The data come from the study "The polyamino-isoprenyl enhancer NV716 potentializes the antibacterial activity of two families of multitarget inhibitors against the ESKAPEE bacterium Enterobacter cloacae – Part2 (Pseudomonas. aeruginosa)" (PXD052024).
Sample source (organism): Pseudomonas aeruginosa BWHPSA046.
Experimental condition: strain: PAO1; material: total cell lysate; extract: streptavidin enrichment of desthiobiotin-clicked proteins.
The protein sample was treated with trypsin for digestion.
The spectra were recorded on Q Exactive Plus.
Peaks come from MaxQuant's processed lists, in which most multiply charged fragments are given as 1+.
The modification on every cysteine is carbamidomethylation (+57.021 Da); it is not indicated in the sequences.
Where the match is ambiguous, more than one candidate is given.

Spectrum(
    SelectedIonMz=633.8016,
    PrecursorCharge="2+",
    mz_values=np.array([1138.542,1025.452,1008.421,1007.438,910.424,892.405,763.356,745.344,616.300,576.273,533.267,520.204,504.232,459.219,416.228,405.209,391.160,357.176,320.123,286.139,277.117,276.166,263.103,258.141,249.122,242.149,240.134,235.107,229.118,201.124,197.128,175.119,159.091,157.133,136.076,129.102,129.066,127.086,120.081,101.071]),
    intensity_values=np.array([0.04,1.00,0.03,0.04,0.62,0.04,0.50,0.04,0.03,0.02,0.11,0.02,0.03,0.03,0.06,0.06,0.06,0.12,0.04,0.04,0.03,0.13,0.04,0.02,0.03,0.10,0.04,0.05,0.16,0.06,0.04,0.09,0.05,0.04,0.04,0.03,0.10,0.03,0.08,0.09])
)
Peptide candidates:
#1 GAIDFETQETR, probability 0.99
Modified residues: none
Calculated mass: 1265.5888 Da
Error: -0.1 ppm
Share of listed intensity explained: 85%
Cleavages seen: 8 of 10
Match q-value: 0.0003
Precursor neutral mass: 1265.589 Da
Fragment ions: a2 101.071, immonium F 120.081, b2 129.066, y1 175.119, internal ID-28 201.124, internal ID 229.118, internal DF-28 235.107, b3 242.149, internal FE-28 249.122, internal DF 263.103, y2 276.166, internal FE 277.117, b4 357.176, y3 405.209, y4 533.267, y5-18 616.300, y6-18 745.344, y6 763.356, y7 910.424, y8-18 1007.438, y8-17 1008.421, y8 1025.452, y9 1138.542